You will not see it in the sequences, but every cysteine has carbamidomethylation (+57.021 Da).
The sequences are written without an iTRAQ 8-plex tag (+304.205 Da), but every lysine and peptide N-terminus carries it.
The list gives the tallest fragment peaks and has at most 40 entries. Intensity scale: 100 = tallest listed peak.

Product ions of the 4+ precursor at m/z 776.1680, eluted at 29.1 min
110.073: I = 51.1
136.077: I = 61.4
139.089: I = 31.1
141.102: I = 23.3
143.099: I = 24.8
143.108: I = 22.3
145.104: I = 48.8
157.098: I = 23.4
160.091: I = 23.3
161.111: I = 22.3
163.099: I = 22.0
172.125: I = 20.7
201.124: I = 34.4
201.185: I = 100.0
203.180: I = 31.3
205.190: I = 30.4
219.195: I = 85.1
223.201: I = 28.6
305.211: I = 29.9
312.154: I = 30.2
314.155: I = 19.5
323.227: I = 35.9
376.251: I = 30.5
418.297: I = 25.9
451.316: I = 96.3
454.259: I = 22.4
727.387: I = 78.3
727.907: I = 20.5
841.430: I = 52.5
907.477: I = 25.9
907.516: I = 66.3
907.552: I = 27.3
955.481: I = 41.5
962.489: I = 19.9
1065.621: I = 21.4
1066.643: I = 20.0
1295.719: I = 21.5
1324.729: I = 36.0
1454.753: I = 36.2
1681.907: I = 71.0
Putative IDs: {"KAEEEEEIDIDLTAPETEK": "90%"}
Mods: only the fixed ones
Molecular formula: C113[13C]21H221N30[15N]3O49
Monoisotopic mass: 3100.6431 Da
Backbone bonds with an ion: 7 of 18
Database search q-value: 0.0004
Species: Felis catus
Measured neutral mass: 3100.643 Da
Peak labels: {"451.316": "y1", "454.259": "y5++", "727.387": "b7++", "841.430": "b9++", "907.516": "y5", "955.481": "b11++", "1066.643": "b4", "1324.729": "b6", "1681.907": "b9"}

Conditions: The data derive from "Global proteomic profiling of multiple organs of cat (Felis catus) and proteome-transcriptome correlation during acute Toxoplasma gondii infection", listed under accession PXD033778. The material is from Felis catus. Digestion: trypsin. Acquired on TripleTOF 5600.